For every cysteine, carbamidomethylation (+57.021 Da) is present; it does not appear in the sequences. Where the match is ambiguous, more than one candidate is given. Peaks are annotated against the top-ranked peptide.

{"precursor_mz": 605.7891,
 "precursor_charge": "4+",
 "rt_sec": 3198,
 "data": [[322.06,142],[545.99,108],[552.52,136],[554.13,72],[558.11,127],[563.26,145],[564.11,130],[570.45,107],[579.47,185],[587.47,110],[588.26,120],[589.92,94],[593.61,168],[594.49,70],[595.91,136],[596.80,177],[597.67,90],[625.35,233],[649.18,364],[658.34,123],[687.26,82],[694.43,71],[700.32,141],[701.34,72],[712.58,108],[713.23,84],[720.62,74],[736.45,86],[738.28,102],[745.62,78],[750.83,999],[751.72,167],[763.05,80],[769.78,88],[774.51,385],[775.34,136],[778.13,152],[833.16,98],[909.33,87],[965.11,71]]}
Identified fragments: no assignments
Best match: no reliable match

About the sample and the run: Proteins were subjected to digestion with trypsin. The data were collected using CID fragmentation. Fragment tolerance: 0.5 m/z.